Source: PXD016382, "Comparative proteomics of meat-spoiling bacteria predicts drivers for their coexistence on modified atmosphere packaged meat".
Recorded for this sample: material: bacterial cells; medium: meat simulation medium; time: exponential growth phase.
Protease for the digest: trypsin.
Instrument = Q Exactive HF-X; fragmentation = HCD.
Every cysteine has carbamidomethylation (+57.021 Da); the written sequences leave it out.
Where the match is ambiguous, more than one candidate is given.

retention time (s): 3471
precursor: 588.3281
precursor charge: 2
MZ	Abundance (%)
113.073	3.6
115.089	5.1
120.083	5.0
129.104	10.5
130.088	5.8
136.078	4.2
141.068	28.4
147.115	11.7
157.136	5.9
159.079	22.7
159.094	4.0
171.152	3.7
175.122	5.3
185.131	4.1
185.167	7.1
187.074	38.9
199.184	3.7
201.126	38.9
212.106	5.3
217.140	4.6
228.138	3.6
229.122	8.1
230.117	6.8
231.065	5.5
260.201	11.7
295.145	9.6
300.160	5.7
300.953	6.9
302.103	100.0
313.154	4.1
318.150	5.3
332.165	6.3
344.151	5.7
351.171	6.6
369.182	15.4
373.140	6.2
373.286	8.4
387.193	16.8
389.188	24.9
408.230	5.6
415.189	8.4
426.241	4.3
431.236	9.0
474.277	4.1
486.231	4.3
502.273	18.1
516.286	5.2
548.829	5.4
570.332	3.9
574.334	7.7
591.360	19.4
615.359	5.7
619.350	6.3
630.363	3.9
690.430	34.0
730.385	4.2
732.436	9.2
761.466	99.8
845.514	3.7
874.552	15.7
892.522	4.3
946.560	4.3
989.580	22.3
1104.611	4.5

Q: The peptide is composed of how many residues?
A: 10 residues in total.

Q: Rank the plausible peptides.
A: ADDIAVW(+31.99)LLK
Confidence: 0.90

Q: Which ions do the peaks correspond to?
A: 302.103: b3 | 761.466: y6 | 187.074: b2 | 201.126: internal-DI-CO | 690.430: y5 | 389.188: internal-AVW(+31.99) | 159.079: a2 | 989.580: y8 | 591.360: y4 | 502.273: internal-IAVW(+31.99) | 387.193: a4 | 874.552: y7 | 147.115: y1 | 260.201: y2 | 129.104: y1-H2O | 431.236: internal-VW(+31.99)L | 415.189: b4 | 373.286: y3 | 229.122: internal-DI | 574.334: y4-NH3 | 332.165: internal-W(+31.99)L | 157.136: internal-IA-CO | 130.088: y1-NH3 | 344.151: internal-DDI | 300.160: internal-DIA | 231.065: internal-DD | 318.150: internal-VW(+31.99) | 1104.611: y9 | 486.231: b5 | 185.131: internal-IA | 159.094: Imm-W

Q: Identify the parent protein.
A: Formate acetyltransferase (pflB, A0A2X0QM41, Brochothrix thermosphacta), residues 574 to 583; it is shared, with other genes numbering 1.

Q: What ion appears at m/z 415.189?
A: mz=415.189; ion=b4; description=the first 4 residues (ADDI), charge 1+